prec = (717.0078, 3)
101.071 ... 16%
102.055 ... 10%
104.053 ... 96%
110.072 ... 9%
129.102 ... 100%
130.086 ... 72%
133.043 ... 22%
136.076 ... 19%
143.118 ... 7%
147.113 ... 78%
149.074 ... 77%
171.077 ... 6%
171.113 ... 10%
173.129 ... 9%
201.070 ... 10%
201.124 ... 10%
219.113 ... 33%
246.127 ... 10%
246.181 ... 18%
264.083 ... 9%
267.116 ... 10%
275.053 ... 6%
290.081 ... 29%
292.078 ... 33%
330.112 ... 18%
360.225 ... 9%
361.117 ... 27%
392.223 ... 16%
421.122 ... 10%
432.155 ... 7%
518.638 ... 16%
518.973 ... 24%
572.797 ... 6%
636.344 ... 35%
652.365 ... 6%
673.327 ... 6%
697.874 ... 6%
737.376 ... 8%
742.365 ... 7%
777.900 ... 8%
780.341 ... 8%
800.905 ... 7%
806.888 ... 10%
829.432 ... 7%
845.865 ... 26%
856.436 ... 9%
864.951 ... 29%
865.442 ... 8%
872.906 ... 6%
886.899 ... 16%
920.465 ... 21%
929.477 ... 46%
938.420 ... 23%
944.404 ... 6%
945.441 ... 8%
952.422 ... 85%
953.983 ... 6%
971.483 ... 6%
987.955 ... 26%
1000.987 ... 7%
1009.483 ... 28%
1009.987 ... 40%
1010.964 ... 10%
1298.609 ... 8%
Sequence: MC[+57.0215]EAAISDRQRDQEVNVK [99%]
Mods: carbamidomethylation on C2
Chemical formula: C85H145N29O32S2
Calculated mass: 2148.0052 Da
Matched intensity: 68%
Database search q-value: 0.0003
From protein: MARVEL domain-containing protein 2 (Marveld2, Q3UZP0)
Residues: 391-408
Fragment matches:
mz,ion
129.102,y1-H2O+
104.053,imm(M)
952.422,b16++
147.113,y1+
130.086,y1-NH3+
929.477,y16++
1009.987,y17++ isotope
636.344,y10++
292.078,b2+
864.951,y15++
290.081,int. C[+57.0215]E
1009.483,y17++
361.117,int. C[+57.0215]EA
845.865,b14++
133.043,imm(C(cam))
920.465,y16-H2O++
246.181,y2+
101.071,imm(Q)
886.899,b15-NH3++
201.124,int. IS
102.055,imm(E)
421.122,b3+
264.083,a2+
360.225,y3+
856.436,y15-NH3++
173.129,int. IS-CO
737.376,y12++
432.155,int. C[+57.0215]EAA
1000.987,y17-NH3++
829.432,y14++
673.327,y17+++

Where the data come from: Organism(s): Mus musculus. The study measures protein turnover and expression of intestinal epithelial cell proteins in mice by in vivo stable isotope labelling over time. Five intestinal segments are compared, and germ-free mice are compared with conventionally raised mice. The sample: fraction: SAX fraction pH 11. enzyme=trypsin. Acquired with HCD fragmentation.